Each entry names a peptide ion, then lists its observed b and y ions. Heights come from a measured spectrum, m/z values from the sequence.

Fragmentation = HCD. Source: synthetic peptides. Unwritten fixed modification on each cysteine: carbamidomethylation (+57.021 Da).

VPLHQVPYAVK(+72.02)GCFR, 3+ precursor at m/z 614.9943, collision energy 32
1104.620 (11) [b10]
1005.552 (23) [b9]
934.515 (33) [b8]
909.461 (3) [y7]
823.927 (3) [y13²⁺]
681.382 (1) [b12²⁺]
674.398 (100) [b6]
634.826 (33) [y10²⁺]
575.330 (55) [b5]
552.814 (5) [b10²⁺]
539.240 (5) [y4]
503.279 (14) [b9²⁺]
467.761 (14) [b8²⁺]
447.271 (11) [b4]
337.703 (17) [b6²⁺]
322.187 (4) [y2]
310.213 (1) [b3]
270.123 (2) [y4²⁺]
197.128 (38) [b2]
175.119 (91) [y1]

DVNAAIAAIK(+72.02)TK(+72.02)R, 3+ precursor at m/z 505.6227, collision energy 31
1186.715 (1) [y10]
1115.678 (4) [y9]
1044.641 (13) [y8]
931.557 (47) [y7]
860.520 (33) [y6]
839.462 (2) [b9]
789.483 (47) [y5]
726.378 (9) [b8]
700.417 (1) [y12²⁺]
676.399 (100) [y4]
655.341 (15) [b7]
650.883 (1) [y11²⁺]
584.304 (13) [b6]
570.817 (1) [b11²⁺]
522.824 (1) [y8²⁺]
520.293 (1) [b10²⁺]
476.283 (86) [y3]
471.220 (23) [b5]
466.282 (3) [y7²⁺]
430.764 (5) [y6²⁺]
400.183 (16) [b4]
395.245 (23) [y5²⁺]
375.235 (19) [y2]
338.703 (22) [y4²⁺]
329.146 (20) [b3]
238.645 (6) [y3²⁺]
215.103 (35) [b2]
175.119 (26) [y1]

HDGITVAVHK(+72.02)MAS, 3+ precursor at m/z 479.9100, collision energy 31
930.479 (7) [b9]
815.408 (2) [y7]
793.420 (14) [b8]
694.352 (13) [b7]
666.840 (44) [b12²⁺]
645.302 (4) [y5]
631.322 (27) [b11²⁺]
623.315 (10) [b6]
565.801 (100) [b10²⁺]
564.808 (1) [y10²⁺]
524.246 (33) [b5]
508.244 (4) [y4]
465.743 (27) [b9²⁺]
457.742 (4) [y8²⁺]
423.199 (24) [b4]
397.214 (4) [b8²⁺]
347.680 (3) [b7²⁺]
310.115 (9) [b3]
308.127 (1) [y3]
262.627 (6) [b5²⁺]
253.093 (21) [b2]
212.103 (6) [b4²⁺]
177.087 (10) [y2]
127.050 (3) [b2²⁺]
106.050 (58) [y1]

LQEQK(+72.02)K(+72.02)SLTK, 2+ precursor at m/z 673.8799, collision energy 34
1233.668 (3) [y9]
1105.610 (100) [y8]
976.567 (25) [y7]
848.509 (34) [y6]
699.367 (3) [b5]
648.393 (43) [y5]
617.338 (4) [y9²⁺]
499.251 (2) [b4]
488.787 (2) [y7²⁺]
448.277 (44) [y4]
424.758 (2) [y6²⁺]
371.193 (12) [b3]
361.245 (9) [y3]
248.160 (25) [y2]
242.150 (50) [b2]
147.113 (20) [y1]

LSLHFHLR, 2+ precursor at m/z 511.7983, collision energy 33
598.335 (3) [b5]
451.266 (3) [b4]
314.207 (7) [b3]
288.203 (4) [y2]
201.123 (7) [b2]
175.119 (100) [y1]

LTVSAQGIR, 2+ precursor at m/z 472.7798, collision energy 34
831.468 (26) [y8]
631.352 (100) [y6]
544.320 (11) [y5]
473.283 (6) [y4]
472.277 (2) [b5]
416.238 (4) [y8²⁺]
401.239 (4) [b4]
314.207 (10) [b3]
288.203 (1) [y2]
215.139 (2) [b2]
175.119 (18) [y1]

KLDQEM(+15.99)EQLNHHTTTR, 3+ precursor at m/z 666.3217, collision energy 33
1383.643 (5) [y11]
1382.637 (5) [b11]
1245.578 (6) [b10]
1236.608 (9) [y10]
1131.535 (7) [b9]
1107.565 (11) [y9]
1018.451 (8) [b8]
979.507 (20) [y8]
934.931 (24) [y15²⁺]
890.392 (10) [b7]
878.389 (40) [y14²⁺]
866.423 (40) [y7]
820.876 (10) [y13²⁺]
756.847 (12) [y12²⁺]
752.380 (36) [y6]
692.325 (15) [y11²⁺]
691.822 (6) [b11²⁺]
618.808 (5) [y10²⁺]
615.321 (100) [y5]
614.314 (7) [b5]
554.286 (5) [y9²⁺]
490.257 (7) [y8²⁺]
478.262 (68) [y4]
433.715 (10) [y7²⁺]
377.214 (17) [y3]
376.694 (26) [y6²⁺]
357.213 (19) [b3]
308.164 (19) [y5²⁺]
276.167 (7) [y2]
242.186 (11) [b2]
175.119 (20) [y1]

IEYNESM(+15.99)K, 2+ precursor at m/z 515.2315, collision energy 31
916.372 (56) [y7]
787.329 (100) [y6]
624.266 (31) [y5]
520.240 (2) [b4]
510.223 (31) [y4]
406.197 (17) [b3]
394.168 (11) [y6²⁺]
381.180 (37) [y3]
294.148 (18) [y2]
243.134 (70) [b2]
147.113 (60) [y1]

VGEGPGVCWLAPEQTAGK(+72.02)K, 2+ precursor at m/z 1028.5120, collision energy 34
1770.884 (2) [y16]
1616.810 (3) [y14]
1300.690 (21) [y11]
1126.535 (3) [b11]
1114.610 (27) [y10]
1001.526 (57) [y9]
930.489 (100) [y8]
885.946 (7) [y16²⁺]
833.436 (3) [y7]
704.394 (8) [y6]
596.304 (7) [b7]
576.335 (12) [y5]
497.235 (5) [b6]
475.287 (12) [y4]
440.214 (2) [b5]
404.250 (15) [y3]
347.229 (8) [y2]
286.140 (1) [b3]
157.097 (2) [b2]
147.113 (5) [y1]

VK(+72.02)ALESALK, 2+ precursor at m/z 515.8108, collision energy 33
931.546 (30) [y8]
771.425 (1) [b7]
731.430 (100) [y7]
660.393 (26) [y6]
613.356 (1) [b5]
547.309 (11) [y5]
484.313 (1) [b4]
466.277 (13) [y8²⁺]
418.266 (15) [y4]
371.229 (11) [b3]
331.234 (6) [y3]
300.192 (27) [b2]
260.197 (11) [y2]
147.113 (13) [y1]

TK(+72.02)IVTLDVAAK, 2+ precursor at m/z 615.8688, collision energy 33
728.455 (10) [b6]
616.366 (37) [y6]
615.371 (27) [b5]
514.324 (4) [b4]
415.255 (81) [b3]
302.171 (14) [b2]
218.150 (3) [y2]
147.113 (100) [y1]

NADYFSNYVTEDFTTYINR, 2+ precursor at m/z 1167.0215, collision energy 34
1722.797 (57) [y14]
1521.722 (31) [y12]
1358.659 (41) [y11]
1259.590 (73) [y10]
1158.543 (28) [y9]
1029.500 (43) [y8]
914.473 (57) [y7]
666.357 (19) [y5]
565.309 (24) [y4]
402.246 (19) [y3]
301.114 (75) [b3]
289.162 (26) [y2]
186.087 (99) [b2]
175.119 (100) [y1]

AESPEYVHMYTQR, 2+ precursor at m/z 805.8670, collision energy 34
1410.647 (11) [y11]
1323.615 (33) [y10]
1226.562 (16) [y9]
1097.520 (27) [y8]
934.456 (34) [y7]
835.388 (100) [y6]
705.827 (20) [y11²⁺]
698.329 (45) [y5]
662.311 (28) [y10²⁺]
567.289 (13) [y4]
549.263 (8) [y8²⁺]
418.198 (14) [y6²⁺]
404.225 (12) [y3]
303.178 (7) [y2]
288.119 (9) [b3]
201.087 (30) [b2]
175.119 (44) [y1]